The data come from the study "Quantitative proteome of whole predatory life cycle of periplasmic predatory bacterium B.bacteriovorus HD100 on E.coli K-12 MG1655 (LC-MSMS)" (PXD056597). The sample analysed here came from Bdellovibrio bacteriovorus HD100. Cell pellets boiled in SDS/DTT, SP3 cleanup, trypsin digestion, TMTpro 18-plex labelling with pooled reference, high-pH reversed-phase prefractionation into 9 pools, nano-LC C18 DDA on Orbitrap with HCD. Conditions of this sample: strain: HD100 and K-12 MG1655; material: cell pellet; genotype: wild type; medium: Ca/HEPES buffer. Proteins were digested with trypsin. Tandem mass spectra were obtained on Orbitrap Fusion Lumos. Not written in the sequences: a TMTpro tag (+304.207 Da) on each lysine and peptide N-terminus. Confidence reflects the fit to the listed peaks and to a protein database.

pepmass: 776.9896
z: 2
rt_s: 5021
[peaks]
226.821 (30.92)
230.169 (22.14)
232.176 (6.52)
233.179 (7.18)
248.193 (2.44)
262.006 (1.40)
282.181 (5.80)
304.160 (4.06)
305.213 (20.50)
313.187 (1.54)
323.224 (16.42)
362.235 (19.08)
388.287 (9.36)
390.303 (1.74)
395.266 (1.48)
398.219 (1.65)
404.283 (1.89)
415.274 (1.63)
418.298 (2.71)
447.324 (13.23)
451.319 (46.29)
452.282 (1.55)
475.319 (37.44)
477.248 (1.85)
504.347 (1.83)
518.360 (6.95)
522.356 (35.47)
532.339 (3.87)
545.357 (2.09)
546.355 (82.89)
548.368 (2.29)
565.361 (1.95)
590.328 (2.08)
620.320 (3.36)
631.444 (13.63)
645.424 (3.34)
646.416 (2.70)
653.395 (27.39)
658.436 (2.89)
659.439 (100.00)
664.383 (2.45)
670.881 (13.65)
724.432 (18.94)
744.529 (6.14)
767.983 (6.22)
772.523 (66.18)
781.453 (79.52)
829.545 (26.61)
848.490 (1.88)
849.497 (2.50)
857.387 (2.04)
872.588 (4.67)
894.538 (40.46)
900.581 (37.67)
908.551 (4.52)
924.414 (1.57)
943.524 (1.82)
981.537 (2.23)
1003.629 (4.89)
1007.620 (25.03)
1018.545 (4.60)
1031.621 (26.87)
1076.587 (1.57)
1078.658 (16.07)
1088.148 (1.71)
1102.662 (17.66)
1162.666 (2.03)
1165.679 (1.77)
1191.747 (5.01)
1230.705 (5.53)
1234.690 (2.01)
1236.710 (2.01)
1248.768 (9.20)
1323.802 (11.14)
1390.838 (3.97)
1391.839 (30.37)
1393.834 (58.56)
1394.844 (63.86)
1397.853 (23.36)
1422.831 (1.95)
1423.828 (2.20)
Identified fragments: intact tag (305.213); b1 (362.235); a2 (447.324); y1 (451.319); b2 (475.319); y2-18 (504.347); a3 (518.360); y2 (522.356); b3 (546.355); a4 (631.444); y3 (653.395); b4 (659.439); y4 (724.432); a5 (744.529); precursor-18^2 (767.983); b5 (772.523); y5 (781.453); b6 (829.545); a7 (872.588); y6 (894.538); b7 (900.581); a8 (1003.629); y7 (1007.620); b8 (1031.621); y8 (1078.658); b9 (1102.662); y9 (1191.747)
Sequence: GLALIGAMAK 99%
Mods: only the fixed ones
Elemental formula: C58[13C]14H127N13[15N]4O17S
Theoretical neutral mass: 1551.9668 Da
Precursor mass error: -1.4 ppm
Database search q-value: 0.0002
Source protein: Lipoprotein (Bd3144, Q6MIL1)
Position in protein: 124-133
Order not shown by the fragments: none